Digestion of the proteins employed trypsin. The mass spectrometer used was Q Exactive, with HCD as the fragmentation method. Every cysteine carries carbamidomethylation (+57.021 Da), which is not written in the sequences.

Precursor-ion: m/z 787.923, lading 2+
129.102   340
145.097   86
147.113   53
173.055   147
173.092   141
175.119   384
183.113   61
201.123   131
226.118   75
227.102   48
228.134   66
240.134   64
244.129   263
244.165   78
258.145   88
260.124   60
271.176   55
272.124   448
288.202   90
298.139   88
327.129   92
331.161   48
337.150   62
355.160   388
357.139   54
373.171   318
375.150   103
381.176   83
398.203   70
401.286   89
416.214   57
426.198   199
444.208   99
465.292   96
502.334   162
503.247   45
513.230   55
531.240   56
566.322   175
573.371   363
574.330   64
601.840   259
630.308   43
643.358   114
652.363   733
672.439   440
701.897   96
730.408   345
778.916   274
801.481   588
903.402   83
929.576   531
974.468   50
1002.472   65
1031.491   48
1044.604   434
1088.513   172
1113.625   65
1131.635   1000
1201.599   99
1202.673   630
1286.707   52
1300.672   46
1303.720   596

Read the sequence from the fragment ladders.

The precursor sits at m/z 787.923 with charge 2+, so the neutral mass is 1573.831 Da.

The y series goes from the C-terminus, and its starting value is water plus a proton (19.018):
y1 175.119: +156.101 = R
y2 288.202: +113.083 = L/I
y3 401.286: +113.084 = L/I
y4 502.334: +101.048 = T
y5 573.371: +71.037 = A
y6 672.439: +99.068 = V
y7 801.481: +129.042 = E
y8 929.576: +128.095 = K
y9 1044.604: +115.028 = D
y10 1131.635: +87.031 = S
y11 1202.673: +71.038 = A
y12 1303.720: +101.047 = T
Going from the last y ion to the whole peptide (MH+): 271.12 = a gap that could be D + R

b ladder as read from the N-terminus, with a proton (1.007) as the base:
b2 173.055: +172.048 = a gap that could be D + G
b3 272.124: +99.069 = V
b4 373.171: +101.047 = T
b5 444.208: +71.037 = A
b6 531.240: +87.032 = S
b? 903.402: +372.162 = a gap consistent with W + W
b? 1002.472: +99.070 = V

These steps get as far as [172.048 Da]VTASDKEVATLLR, leaving the gaps open. Leu and Ile weigh the same, so both are written L.

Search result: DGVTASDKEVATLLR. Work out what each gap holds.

172.048 Da is DG, whose residues add up to 172.048.
Total: 1573.831 Da calculated, 1573.831 Da from the precursor.

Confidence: 99%
Peaks accounted for:
mz,ion
175.119,y1
288.202,y2
401.286,y3
502.334,y4
573.371,y5
672.439,y6
801.481,y7
929.576,y8
465.292,y8++
1044.604,y9
1131.635,y10
566.322,y10++
1202.673,y11
601.840,y11++
1303.720,y12
652.363,y12++
701.897,y13++
730.408,y14++
173.055,b2
272.124,b3
373.171,b4
444.208,b5
531.240,b6
903.402,b9
1002.472,b10
271.176,y2-NH3
1113.625,y10-H2O
643.358,y12-H2O++
355.160,b4-H2O
426.198,b5-H2O
513.230,b6-H2O
244.129,a3
416.214,a5
503.247,a6
778.916,prec-H2O++
145.097,int(TA-CO)
173.092,int(TA)
183.113,int(VT-H2O)
201.123,int(VT)
240.134,int(KE-H2O)
258.145,int(KE)
260.124,int(TAS)
331.161,int(SDK)
375.150,int(TASD)